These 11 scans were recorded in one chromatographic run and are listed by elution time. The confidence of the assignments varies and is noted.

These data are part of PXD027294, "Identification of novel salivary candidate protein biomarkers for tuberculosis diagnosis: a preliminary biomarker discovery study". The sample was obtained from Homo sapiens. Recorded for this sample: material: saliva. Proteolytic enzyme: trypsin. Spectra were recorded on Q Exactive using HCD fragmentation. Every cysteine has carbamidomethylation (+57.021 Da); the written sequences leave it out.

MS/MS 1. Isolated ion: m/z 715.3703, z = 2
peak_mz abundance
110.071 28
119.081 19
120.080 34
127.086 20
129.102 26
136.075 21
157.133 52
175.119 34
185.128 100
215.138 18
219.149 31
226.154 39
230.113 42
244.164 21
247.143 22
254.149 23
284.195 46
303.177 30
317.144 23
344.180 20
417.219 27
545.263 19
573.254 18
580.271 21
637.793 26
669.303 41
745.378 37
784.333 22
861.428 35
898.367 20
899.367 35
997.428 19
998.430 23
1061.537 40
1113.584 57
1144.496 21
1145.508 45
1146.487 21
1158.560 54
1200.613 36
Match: TQSPGTLSLSPGER
Chance of being right: 0.75
Observed mass: 1428.726 Da
Peaks accounted for:
1113.584  y11
230.113  b2
745.378  y7
1200.613  y12
175.119  y1
317.144  b3
545.263  y5

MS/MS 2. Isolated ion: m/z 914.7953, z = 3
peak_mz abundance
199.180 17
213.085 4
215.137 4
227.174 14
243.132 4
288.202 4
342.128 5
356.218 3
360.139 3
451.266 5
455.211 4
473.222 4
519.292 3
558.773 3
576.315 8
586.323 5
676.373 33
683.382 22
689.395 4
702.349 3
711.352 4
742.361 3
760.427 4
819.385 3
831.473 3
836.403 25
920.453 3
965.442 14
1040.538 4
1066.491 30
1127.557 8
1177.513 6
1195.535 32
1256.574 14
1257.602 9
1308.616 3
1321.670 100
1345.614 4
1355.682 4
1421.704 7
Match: no peptide assigned
Observed mass: 2741.364 Da

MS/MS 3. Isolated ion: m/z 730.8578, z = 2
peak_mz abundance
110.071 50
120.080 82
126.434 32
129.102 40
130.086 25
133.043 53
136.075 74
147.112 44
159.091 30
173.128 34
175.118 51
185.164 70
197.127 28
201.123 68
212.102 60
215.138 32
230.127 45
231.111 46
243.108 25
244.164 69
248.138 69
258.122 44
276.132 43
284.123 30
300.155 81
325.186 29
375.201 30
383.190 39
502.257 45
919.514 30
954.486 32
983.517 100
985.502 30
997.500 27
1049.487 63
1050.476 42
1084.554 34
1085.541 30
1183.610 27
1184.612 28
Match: PNLSPEEAYDLGR
Chance of being right: 0.45
Observed mass: 1459.701 Da
Peaks accounted for:
136.075  imm(Y)
1049.487  y9
212.102  b2
175.118  y1
325.186  b3

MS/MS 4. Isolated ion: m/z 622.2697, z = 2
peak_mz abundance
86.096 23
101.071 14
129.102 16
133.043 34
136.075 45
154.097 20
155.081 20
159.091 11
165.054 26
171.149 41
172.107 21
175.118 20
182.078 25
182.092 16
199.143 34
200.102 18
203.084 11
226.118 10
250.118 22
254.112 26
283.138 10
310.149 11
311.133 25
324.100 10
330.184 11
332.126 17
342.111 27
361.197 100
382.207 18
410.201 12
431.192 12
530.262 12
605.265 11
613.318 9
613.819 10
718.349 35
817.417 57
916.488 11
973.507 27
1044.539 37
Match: VVMAEVDGTCY
Chance of being right: 0.90
Share of listed intensity explained: 29% | Backbone bonds with an ion: 5 of 10 | Source protein: Isoform 1 of Immunoglobulin heavy constant alpha 1 (IGHA1, P01876-1) | Protein positions: 343-353 | Observed mass: 1242.525 Da | Cleavage: one end was not made by the enzyme
Peaks accounted for:
136.075  imm(Y)
171.149  a2
133.043  imm(C(cam))
199.143  b2
342.111  y2
182.078  y1
332.126  MAE internal
431.192  VMAE internal
530.262  b5
330.184  b3
324.100  y2-H2O

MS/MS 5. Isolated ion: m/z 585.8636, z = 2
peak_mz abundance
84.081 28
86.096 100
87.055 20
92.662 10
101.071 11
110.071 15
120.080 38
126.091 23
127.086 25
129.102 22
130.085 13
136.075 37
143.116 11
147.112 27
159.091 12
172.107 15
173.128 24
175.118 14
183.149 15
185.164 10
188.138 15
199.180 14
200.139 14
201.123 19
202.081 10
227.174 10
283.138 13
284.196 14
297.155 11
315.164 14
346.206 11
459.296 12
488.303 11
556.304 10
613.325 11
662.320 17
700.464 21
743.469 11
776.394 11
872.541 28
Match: LSNLIK[Carbamyl]LAQK
Chance of being right: 0.90
Share of listed intensity explained: 42% | Backbone bonds with an ion: 5 of 9 | Source protein: Vitamin D-binding protein (GC, P02774) | Protein positions: 233-242 | Observed mass: 1169.713 Da
Peaks accounted for:
86.096  imm(L/I)
84.081  imm(K-NH3)
147.112  y1
173.128  a2
129.102  y1-H2O
87.055  imm(N)
201.123  b2
315.164  b3
130.085  y1-NH3
346.206  y3
297.155  b3-H2O
743.469  y6
101.071  imm(Q)

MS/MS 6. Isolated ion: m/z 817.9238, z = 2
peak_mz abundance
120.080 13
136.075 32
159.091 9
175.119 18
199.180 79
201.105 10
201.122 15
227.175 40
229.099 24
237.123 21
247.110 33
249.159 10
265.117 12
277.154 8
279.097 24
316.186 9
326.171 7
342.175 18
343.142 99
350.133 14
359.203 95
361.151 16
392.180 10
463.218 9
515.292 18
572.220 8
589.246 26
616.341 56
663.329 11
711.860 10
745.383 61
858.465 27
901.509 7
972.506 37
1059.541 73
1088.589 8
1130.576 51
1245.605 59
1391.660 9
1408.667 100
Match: LIYDASNLETGVPSR
Chance of being right: 0.99
Share of listed intensity explained: 72% | Backbone bonds with an ion: 11 of 14 | Source protein: Immunoglobulin kappa variable 1-33 (IGKV1-33, P01594) | Protein positions: 69-83 | Observed mass: 1633.833 Da | Cleavage: one end was not made by the enzyme
Peaks accounted for:
1408.667  y13
359.203  y3
199.180  a2
1059.541  y10
745.383  y7
1245.605  y12
616.341  y6
1130.576  y11
227.175  b2
972.506  y9
136.075  imm(Y)
858.465  y8
279.097  YD internal
175.119  y1
342.175  y3-NH3
515.292  y5
350.133  YDA internal
663.329  b6
249.159  IY-CO internal
392.180  IYD internal
463.218  IYDA internal
277.154  IY internal

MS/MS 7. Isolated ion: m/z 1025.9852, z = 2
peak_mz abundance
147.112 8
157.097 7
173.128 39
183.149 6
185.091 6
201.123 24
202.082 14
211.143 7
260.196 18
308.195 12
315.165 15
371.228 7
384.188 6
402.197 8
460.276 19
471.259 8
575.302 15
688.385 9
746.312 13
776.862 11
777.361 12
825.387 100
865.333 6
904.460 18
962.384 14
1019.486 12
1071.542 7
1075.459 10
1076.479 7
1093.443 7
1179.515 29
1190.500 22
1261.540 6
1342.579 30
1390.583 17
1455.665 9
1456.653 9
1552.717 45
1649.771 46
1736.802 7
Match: SINSPPLYCDSEIDAELK
Chance of being right: 0.99
Share of listed intensity explained: 84% | Backbone bonds with an ion: 14 of 17 | Source protein: Vitamin D-binding protein (GC, P02774) | Protein positions: 454-471 | Observed mass: 2049.956 Da | Cleavage: one end was not made by the enzyme
Peaks accounted for:
825.387  y14^2
1649.771  y14
1552.717  y13
173.128  a2
1342.579  y11
1179.515  y10
201.123  b2
460.276  y4
260.196  y2
904.460  y8
315.165  b3
575.302  y5
202.082  NS internal
746.312  PPLYCD internal
777.361  y13^2 M+1
1019.486  y9
308.195  PPL internal
776.862  y13^2
688.385  y6
1455.665  y12
402.197  b4
147.112  y1
471.259  PPLY internal
371.228  y3-H2O
157.097  SP-CO internal
1736.802  y15
211.143  PL internal
384.188  b4-H2O
183.149  PL-CO internal
185.091  SP internal

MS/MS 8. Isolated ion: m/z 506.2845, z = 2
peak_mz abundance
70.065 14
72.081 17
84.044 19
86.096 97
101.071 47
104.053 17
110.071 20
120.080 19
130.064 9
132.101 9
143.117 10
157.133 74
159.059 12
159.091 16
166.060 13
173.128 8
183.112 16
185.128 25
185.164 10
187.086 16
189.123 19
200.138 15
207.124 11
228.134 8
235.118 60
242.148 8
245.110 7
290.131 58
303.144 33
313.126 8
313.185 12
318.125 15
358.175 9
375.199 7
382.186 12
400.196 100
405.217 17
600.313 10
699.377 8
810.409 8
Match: ALQVTVPHF
Chance of being right: 0.98
Share of listed intensity explained: 71% | Backbone bonds with an ion: 5 of 8 | Source protein: BPI fold-containing family B member 2 (BPIFB2, Q8N4F0) | Protein positions: 48-56 | Observed mass: 1010.554 Da | Cleavage: one end was not made by the enzyme
Peaks accounted for:
400.196  y3
86.096  imm(L/I)
157.133  a2
235.118  PH internal
101.071  imm(Q)
303.144  y2
185.128  b2
110.071  imm(H)
84.044  imm(Q-NH3)
120.080  imm(F)
72.081  imm(V)
405.217  y7-H2O^2
200.138  QV-CO internal
70.065  imm(P)
313.185  b3
382.186  y3-H2O
207.124  PH-CO internal
600.313  y5
810.409  y7-NH3
242.148  LQ internal
228.134  QV internal
699.377  y6

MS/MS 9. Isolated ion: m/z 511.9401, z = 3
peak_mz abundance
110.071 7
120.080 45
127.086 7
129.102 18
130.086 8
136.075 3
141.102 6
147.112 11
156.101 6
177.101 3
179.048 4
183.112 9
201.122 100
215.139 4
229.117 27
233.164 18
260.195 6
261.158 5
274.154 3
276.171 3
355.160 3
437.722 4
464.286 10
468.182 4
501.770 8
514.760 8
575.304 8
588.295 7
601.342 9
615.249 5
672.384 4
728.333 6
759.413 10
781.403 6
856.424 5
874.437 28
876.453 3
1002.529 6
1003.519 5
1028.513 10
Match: not identified
Observed mass: 1532.798 Da

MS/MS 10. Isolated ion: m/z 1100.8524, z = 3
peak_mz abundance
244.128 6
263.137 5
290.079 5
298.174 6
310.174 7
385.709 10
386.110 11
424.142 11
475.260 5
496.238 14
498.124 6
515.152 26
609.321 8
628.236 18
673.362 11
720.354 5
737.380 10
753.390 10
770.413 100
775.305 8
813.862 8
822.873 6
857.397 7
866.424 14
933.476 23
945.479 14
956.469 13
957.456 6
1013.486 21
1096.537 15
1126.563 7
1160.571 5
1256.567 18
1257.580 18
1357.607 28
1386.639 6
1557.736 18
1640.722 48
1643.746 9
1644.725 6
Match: SPIFGPEEVN[Deamidated]SVEGNSVSITCYYPPTSVNR
Chance of being right: 0.75
Observed mass: 3299.535 Da
Peaks accounted for:
770.413  y7
1357.607  y11
933.476  y8
1257.580  b12
1256.567  y10
1096.537  y9
956.469  b9
673.362  y6
753.390  y7-NH3
385.709  y7^2
857.397  b8
298.174  b3
1644.725  b16
1386.639  b13
475.260  y4

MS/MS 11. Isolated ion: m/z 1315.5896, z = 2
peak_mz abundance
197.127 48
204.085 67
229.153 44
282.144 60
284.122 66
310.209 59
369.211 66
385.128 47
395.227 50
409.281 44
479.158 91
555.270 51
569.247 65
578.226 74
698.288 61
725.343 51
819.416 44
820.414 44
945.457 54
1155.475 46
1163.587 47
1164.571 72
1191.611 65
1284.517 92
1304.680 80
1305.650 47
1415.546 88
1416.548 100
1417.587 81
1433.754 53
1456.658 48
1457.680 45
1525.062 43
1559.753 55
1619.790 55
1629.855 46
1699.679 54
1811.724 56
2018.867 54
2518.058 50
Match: SHCIAEVENDEMPADLPSLAADFV
Chance of being right: 0.90
Share of listed intensity explained: 37% | Backbone bonds with an ion: 7 of 23 | Source protein: Albumin (ALB, P02768) | Protein positions: 311-334 | Observed mass: 2629.165 Da | Cleavage: one end was not made by the enzyme
Peaks accounted for:
1416.548  b12 M+1
1284.517  b11
1415.546  b12
284.122  PAD internal
369.211  PSLA internal
569.247  b5
698.288  b6
1811.724  b16
555.270  PSLAAD internal
385.128  b3
1155.475  b10
1457.680  y14-H2O
820.414  y8 M+1
819.416  y8